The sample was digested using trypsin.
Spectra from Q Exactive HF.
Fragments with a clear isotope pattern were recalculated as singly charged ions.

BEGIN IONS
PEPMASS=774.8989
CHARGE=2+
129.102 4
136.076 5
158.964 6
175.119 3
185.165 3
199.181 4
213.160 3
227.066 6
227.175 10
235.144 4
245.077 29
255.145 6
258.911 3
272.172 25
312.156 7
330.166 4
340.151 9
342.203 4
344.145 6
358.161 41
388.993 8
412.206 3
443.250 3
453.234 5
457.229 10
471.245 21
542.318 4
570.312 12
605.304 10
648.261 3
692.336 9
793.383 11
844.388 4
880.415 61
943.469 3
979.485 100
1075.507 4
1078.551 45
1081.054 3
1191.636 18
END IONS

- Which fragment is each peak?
  979.485 -> y(9); 880.415 -> y(8); 1078.551 -> y(10); 358.161 -> b(3); 245.077 -> b(2); 272.172 -> y(2); 471.245 -> b(4); 1191.636 -> y(11); 570.312 -> b(5); 793.383 -> y(7); 605.304 -> y(5); 227.175 -> int. IL; 692.336 -> y(6); 340.151 -> b(3)-H2O; 255.145 -> y(2)-NH3; 227.066 -> b(2)-H2O; 453.234 -> b(4)-H2O; 330.166 -> a(3); 342.203 -> int. DIL; 542.318 -> a(5); 199.181 -> int. IL-CO; 213.160 -> int. LV; 175.119 -> y(1); 185.165 -> int. LV-CO; 443.250 -> a(4)

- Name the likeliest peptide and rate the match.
  * EDILVVSTSGFEPR (confident)

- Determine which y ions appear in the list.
  y1, y2, y5, y6, y7, y8, y9, y10 and y11.

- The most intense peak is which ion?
  The annotation at m/z 979.485 is y(9), which stands for the last 9 residues (VSTSGFEPR), charge 1+.